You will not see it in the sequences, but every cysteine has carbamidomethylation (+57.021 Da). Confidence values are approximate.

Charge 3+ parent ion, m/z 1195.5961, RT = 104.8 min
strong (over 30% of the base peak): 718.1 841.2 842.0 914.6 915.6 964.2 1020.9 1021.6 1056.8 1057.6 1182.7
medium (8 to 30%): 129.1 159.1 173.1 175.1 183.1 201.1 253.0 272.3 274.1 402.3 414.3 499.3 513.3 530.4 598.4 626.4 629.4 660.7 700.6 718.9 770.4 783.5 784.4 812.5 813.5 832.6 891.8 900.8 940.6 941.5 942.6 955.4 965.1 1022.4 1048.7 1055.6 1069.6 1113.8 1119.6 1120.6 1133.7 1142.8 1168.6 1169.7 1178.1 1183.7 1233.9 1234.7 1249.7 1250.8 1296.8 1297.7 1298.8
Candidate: RGAEVLWEQLHDMDFVNALGALTGNM[Oxidation]AVQQVR - 0.99
Mods: oxidation on M26 | Formula: C155H246N46O48S2 | Calculated mass: 3583.7664 Da | Error: +0.0 ppm | Protein match: Isocitrate lyase (icl, I7G4E1) | Residues: 51-82 | Species: Mycolicibacterium smegmatis | Neutral mass: 3583.766 Da
Interpreted peaks: b14^2 at 841.2, b18^2 at 1056.8, b12^2 at 718.1, b15^2 at 914.6, b17^2 at 1020.9, b16^2 at 964.2, b10 at 1182.7, y1 at 175.1, b8 at 941.5, y4 at 530.4, b11^2 at 660.7, b6 at 626.4, b13^2 at 783.5, b10 M+1 at 1183.7, b5 at 513.3, b9 at 1069.6, b7 at 812.5, b4 at 414.3, b8 M+1 at 942.6, y10 at 1119.6, y21^2 at 1133.7, y5 at 629.4, y3 at 402.3, Imm-W at 159.1, a6 at 598.4, a1 at 129.1, y2 at 274.1, b22^2 at 1233.9

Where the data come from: Sample source (organism): Mycolicibacterium smegmatis. Experimental condition: material: whole cells; medium: Middlebrook 7H9; time: mid-exponential phase (OD600 0.8); genotype: wild type. Protein digestion was performed with trypsin. Spectrometer: Orbitrap Fusion. Low-resolution MS/MS; allow 0.5 m/z on fragment masses.